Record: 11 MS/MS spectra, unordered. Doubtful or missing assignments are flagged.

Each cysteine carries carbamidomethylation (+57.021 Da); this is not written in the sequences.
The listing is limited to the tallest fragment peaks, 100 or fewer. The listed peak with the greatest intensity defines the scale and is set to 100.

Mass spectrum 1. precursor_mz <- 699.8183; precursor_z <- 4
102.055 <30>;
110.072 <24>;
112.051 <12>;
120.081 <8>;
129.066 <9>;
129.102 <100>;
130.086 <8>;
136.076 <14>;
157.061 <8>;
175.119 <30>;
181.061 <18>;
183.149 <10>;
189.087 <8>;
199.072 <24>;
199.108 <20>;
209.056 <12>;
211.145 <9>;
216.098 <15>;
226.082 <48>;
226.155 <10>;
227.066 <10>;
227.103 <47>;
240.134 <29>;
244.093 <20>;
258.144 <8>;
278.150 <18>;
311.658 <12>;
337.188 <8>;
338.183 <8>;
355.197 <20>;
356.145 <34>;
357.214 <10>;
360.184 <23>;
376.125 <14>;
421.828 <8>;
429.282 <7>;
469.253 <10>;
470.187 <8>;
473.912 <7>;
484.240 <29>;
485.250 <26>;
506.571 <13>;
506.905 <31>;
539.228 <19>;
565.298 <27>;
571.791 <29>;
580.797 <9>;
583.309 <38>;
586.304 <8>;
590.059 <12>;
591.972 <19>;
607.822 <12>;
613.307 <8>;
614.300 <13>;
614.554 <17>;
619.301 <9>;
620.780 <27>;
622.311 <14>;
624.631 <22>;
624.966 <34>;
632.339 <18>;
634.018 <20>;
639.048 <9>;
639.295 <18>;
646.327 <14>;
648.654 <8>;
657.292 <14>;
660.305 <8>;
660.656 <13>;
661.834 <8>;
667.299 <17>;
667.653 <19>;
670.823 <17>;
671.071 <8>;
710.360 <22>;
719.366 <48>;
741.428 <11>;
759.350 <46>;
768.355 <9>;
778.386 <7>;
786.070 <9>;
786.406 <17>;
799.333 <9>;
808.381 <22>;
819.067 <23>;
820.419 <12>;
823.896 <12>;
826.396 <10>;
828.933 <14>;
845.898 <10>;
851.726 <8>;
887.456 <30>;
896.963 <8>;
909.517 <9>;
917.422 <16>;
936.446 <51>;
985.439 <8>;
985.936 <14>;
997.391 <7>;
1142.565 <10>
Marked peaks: none
Ranked matches: unknown

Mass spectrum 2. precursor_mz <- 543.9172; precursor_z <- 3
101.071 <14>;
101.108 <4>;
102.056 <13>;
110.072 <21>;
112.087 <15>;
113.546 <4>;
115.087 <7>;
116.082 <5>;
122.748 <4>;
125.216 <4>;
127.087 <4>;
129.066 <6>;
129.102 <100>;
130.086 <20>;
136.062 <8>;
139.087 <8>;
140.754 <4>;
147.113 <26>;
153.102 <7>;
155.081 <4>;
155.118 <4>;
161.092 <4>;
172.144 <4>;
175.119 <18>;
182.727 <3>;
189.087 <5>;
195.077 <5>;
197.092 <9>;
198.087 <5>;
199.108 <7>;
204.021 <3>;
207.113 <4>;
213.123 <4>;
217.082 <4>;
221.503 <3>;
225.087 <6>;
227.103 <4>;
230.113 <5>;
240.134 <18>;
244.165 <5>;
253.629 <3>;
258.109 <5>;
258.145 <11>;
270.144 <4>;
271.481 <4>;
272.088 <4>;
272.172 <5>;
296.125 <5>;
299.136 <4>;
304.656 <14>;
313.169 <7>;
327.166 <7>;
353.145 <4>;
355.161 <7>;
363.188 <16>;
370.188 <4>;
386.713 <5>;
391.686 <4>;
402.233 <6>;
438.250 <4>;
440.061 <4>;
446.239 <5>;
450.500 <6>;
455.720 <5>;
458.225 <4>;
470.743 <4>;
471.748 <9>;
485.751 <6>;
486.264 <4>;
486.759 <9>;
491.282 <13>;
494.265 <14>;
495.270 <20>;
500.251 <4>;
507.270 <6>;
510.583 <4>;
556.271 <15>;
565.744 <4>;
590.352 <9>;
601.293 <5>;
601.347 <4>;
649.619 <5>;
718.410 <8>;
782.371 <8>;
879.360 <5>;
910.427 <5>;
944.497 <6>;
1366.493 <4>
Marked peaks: none
Ranked matches: no reliable match

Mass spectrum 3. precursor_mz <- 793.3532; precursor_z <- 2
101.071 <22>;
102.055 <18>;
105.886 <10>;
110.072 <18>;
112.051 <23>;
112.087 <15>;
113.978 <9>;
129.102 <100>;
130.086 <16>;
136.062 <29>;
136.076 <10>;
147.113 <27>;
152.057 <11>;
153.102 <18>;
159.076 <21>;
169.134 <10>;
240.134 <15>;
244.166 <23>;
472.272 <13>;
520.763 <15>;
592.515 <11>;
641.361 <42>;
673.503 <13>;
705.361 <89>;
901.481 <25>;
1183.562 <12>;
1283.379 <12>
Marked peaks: none
Ranked matches: unassigned

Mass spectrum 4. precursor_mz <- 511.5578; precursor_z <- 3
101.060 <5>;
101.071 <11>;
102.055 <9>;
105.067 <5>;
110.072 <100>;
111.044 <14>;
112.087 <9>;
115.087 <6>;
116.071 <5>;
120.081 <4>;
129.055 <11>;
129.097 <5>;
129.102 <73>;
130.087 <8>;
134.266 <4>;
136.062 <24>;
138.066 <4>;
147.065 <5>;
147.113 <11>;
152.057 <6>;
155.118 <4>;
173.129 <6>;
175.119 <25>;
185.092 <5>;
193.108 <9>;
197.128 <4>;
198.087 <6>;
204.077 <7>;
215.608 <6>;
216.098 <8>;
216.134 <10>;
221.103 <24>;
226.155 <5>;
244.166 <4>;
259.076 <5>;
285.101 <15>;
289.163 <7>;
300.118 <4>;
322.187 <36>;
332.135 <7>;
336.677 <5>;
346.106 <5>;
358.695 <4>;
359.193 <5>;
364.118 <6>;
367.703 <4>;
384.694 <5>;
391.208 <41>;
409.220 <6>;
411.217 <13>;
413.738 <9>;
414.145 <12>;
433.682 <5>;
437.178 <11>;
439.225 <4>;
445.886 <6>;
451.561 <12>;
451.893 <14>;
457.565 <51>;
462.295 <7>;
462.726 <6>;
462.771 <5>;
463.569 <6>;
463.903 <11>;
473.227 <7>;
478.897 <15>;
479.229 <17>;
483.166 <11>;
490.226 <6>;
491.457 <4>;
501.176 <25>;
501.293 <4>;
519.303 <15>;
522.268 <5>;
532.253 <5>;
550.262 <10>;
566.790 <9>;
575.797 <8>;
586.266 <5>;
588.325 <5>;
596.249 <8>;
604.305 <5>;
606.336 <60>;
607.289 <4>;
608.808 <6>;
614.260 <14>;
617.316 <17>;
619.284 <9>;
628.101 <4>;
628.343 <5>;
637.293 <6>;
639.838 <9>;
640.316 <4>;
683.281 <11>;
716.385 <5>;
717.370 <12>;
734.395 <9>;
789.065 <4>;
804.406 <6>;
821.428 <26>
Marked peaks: 175.119 [y1] | 322.187 [y2] | 285.101 [b2] | 414.145 [b3] | 501.176 [b4] | 614.260 [b5] | 391.208 [y3-H3PO4] | 519.303 [y4-H3PO4] | 606.336 [y5-H3PO4] | 734.395 [y6-H3PO4] | 367.703 [y6-H3PO4++] | 821.428 [y7-H3PO4] | 411.217 [y7-H3PO4++] | 575.797 [y10-H3PO4++] | 221.103 [b2-CH4SO] | 437.178 [b4-CH4SO] | 483.166 [b4-H2O] | 550.262 [b5-CH4SO] | 596.249 [b5-H2O] | 637.293 [b6-CH4SO] | 683.281 [b6-H2O] | 586.266 [a5] | 478.897 [prec-H3PO4+++] | 490.226 [prec-CH4SO+++] | 346.106 [int M[Oxidation]ES-H2O] | 364.118 [int M[Oxidation]ES] | 101.071 [immonium Q] | 102.055 [immonium E] | 110.072 [immonium H] | 112.087 [immonium R-NH3] | 120.081 [immonium F] | 479.229 [prec-H3PO4+++ M+1]
Ranked matches:
* HM[Oxidation]ESLSQSKS[Phospho]FR (95%)
Chemical formula: C60H98N19O24PS | Taxon: Homo sapiens

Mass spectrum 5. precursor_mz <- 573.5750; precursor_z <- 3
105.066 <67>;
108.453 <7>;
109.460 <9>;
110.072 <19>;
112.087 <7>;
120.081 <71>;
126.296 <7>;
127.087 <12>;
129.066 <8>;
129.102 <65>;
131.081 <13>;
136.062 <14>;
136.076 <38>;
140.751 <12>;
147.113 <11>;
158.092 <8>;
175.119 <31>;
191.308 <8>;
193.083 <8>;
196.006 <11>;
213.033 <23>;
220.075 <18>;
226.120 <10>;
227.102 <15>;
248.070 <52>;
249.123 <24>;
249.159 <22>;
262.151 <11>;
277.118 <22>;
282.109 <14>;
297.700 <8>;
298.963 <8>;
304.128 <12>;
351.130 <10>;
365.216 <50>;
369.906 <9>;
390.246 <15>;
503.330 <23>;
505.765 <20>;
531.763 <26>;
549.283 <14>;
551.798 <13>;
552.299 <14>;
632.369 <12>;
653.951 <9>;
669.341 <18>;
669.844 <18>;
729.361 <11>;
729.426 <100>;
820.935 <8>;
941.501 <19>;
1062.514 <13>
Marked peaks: 175.119 [y1] | 262.151 [y2] | 390.246 [y3] | 503.330 [y4] | 632.369 [y5] | 729.426 [y6] | 365.216 [y6++] | 941.501 [y8] | 248.070 [b2] | 158.092 [y1-NH3] | 505.765 [y9-H3PO4++] | 549.283 [y10-H3PO4++] | 220.075 [a2] | 227.102 [int PE] | 249.123 [int FE-CO] | 277.118 [int FE] | 112.087 [immonium R-NH3] | 120.081 [immonium F]
Ranked matches:
* SCFESS[Phospho]PDPELKSR (95%)
Chemical formula: C68H108N19O29PS | Taxon: Homo sapiens

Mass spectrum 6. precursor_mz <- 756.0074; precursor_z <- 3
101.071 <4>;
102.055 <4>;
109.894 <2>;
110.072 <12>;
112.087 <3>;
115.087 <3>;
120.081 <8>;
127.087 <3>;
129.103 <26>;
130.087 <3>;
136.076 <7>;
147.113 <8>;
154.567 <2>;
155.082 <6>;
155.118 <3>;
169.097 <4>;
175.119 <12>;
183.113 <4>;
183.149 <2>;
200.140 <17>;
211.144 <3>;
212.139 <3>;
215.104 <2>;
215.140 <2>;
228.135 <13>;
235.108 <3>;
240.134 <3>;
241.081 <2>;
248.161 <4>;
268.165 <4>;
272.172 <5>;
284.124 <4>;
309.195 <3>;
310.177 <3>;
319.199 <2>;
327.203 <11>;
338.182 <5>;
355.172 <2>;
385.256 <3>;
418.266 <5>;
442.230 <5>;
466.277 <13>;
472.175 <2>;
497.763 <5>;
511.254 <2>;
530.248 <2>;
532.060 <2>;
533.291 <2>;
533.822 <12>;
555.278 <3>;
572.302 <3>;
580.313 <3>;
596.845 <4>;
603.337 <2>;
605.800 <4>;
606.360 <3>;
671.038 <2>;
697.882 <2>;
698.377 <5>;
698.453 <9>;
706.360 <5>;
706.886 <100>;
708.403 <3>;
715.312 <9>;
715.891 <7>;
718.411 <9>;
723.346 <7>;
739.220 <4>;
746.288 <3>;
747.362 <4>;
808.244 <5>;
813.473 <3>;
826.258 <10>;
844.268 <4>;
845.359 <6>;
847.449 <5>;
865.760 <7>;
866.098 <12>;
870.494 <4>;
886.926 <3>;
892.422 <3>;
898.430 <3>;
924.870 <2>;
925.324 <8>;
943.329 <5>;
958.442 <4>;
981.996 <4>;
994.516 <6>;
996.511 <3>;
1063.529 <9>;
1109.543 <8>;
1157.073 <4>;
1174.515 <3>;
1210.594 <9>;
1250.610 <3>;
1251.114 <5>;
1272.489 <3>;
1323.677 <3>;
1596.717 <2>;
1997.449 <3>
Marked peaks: 147.113 [y1] | 248.161 [y2] | 319.199 [y3] | 418.266 [y4] | 533.291 [y5] | 718.411 [y7] | 847.449 [y8] | 994.516 [y9] | 497.763 [y9++] | 1109.543 [y10] | 555.278 [y10++] | 1210.594 [y11] | 605.800 [y11++] | 1323.677 [y12] | 844.268 [b7] | 943.329 [b8] | 472.175 [b8++] | 1272.489 [b11] | 924.870 [b16++] | 129.103 [y1-H2O] | 130.087 [y1-NH3] | 898.430 [y17-H2O++] | 355.172 [b3-H3PO4] | 739.220 [b6-H2O] | 746.288 [b7-H3PO4] | 826.258 [b7-H2O] | 845.359 [b8-H3PO4] | 925.324 [b8-H2O] | 958.442 [b9-H3PO4] | 530.248 [b10-H3PO4++] | 1174.515 [b11-H3PO4] | 723.346 [prec-H3PO4+++] | 102.055 [immonium E] | 112.087 [immonium R-NH3] | 120.081 [immonium F]
Ranked matches:
* RES[Phospho]CGSSVLTDFEGKDVATK (75%)
* RESCGS[Phospho]SVLTDFEGKDVATK (20%)
Taxon: Homo sapiens

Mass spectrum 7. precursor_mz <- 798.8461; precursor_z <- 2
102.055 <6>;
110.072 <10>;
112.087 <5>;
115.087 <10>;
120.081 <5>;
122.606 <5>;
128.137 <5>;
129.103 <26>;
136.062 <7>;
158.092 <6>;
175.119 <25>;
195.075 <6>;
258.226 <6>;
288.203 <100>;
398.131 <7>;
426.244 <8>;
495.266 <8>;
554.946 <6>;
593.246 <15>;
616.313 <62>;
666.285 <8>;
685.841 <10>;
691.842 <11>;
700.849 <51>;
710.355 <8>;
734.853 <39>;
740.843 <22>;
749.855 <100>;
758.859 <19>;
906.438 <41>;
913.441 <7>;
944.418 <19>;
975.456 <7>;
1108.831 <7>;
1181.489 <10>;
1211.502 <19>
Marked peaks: none
Ranked matches: unidentified

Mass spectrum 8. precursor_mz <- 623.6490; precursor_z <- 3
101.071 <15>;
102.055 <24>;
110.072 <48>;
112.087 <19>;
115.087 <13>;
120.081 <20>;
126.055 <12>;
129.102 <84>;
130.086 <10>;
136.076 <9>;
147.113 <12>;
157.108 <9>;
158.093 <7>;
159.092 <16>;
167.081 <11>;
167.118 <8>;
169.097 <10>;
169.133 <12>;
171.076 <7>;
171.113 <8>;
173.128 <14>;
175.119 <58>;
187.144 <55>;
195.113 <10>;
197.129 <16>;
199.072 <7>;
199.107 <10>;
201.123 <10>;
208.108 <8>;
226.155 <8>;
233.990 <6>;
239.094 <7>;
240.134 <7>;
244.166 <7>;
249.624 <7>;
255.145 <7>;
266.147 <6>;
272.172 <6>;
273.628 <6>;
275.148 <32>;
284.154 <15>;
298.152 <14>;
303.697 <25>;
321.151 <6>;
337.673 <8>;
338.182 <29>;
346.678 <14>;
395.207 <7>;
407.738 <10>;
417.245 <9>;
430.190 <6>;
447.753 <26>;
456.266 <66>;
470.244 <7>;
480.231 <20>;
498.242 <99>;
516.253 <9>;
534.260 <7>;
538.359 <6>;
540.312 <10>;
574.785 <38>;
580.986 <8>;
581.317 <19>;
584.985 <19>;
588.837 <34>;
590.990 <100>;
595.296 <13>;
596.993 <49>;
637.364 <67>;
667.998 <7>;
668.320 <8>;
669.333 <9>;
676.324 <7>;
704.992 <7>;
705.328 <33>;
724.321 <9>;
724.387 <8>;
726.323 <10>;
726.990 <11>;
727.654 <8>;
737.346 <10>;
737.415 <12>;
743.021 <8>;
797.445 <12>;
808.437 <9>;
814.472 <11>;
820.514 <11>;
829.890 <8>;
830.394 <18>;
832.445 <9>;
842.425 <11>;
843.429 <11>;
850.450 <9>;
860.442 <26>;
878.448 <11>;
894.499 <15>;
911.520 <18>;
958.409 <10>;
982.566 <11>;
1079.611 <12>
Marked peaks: none
Ranked matches: unidentified

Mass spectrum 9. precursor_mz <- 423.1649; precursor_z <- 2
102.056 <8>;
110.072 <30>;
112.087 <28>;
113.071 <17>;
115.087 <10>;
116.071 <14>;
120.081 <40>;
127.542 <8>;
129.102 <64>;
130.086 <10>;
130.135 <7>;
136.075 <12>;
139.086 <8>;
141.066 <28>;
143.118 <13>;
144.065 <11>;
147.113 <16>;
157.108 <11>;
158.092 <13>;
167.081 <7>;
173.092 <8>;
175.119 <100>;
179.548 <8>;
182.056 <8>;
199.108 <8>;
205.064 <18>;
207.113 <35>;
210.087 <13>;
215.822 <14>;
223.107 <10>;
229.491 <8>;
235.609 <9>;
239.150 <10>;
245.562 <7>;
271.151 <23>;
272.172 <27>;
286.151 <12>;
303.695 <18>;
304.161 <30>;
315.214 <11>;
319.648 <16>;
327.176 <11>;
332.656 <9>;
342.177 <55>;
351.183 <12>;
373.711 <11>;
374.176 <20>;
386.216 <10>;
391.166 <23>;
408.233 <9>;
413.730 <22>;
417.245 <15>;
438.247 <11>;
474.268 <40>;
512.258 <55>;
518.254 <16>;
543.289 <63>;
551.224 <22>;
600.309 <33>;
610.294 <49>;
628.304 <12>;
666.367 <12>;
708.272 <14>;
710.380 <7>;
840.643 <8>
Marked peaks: 175.119 [y1] | 304.161 [y2] | 417.245 [y3] | 474.268 [y4] | 205.064 [b2] | 157.108 [y1-H2O] | 158.092 [y1-NH3] | 286.151 [y2-H2O] | 543.289 [y5-H3PO4] | 600.309 [y6-H3PO4] | 141.066 [b2-CH4SO] | 374.176 [prec-H3PO4++] | 391.166 [prec-CH4SO++] | 102.056 [immonium E] | 112.087 [immonium R-NH3]
Ranked matches:
* M[Oxidation]GS[Phospho]GIER (99%)
Chemical formula: C29H53N10O15PS | Taxon: Homo sapiens

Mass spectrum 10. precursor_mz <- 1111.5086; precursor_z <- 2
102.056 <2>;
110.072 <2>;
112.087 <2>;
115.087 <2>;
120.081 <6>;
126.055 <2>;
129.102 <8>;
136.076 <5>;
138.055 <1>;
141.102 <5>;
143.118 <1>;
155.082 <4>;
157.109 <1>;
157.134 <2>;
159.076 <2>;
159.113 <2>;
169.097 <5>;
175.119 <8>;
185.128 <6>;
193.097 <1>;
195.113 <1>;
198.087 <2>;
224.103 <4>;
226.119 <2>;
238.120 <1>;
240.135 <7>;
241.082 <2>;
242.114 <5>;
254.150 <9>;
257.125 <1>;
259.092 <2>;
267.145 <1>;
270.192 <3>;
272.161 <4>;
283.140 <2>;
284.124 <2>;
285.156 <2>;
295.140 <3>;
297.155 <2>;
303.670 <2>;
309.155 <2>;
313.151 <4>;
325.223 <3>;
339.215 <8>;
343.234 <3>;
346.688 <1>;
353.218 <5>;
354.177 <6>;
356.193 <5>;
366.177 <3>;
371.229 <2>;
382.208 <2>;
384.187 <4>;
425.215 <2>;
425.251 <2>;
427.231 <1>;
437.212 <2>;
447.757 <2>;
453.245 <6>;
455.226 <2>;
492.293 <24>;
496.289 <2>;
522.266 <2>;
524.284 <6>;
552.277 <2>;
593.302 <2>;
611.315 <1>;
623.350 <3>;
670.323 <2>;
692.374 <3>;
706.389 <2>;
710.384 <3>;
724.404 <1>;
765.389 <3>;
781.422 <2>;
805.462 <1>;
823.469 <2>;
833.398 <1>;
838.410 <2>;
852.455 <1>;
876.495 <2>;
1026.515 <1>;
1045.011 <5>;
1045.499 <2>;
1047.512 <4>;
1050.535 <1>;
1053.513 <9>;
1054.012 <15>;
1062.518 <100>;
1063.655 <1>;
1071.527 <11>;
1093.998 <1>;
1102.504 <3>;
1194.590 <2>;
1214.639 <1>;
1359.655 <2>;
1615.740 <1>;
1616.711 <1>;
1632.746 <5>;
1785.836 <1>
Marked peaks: none
Ranked matches: no reliable match

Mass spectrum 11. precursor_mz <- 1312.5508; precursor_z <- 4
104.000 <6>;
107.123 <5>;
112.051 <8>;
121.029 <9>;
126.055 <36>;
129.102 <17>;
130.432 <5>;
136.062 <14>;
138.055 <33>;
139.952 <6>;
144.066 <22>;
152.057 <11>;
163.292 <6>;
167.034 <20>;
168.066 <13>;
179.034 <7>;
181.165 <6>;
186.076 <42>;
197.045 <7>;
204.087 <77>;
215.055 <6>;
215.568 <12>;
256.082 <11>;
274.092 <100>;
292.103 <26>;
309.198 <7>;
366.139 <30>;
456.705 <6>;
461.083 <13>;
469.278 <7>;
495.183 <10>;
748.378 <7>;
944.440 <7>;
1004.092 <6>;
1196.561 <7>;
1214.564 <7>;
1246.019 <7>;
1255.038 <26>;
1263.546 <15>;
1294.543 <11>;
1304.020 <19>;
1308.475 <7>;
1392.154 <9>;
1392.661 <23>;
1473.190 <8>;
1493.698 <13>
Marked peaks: none
Ranked matches: no peptide assigned

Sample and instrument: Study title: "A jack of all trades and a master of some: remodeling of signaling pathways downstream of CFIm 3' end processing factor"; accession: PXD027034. organism=Homo sapiens. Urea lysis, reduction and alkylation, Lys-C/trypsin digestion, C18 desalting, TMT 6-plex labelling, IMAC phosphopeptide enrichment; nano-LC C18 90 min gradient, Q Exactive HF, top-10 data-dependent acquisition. Source instrument: Q Exactive HF.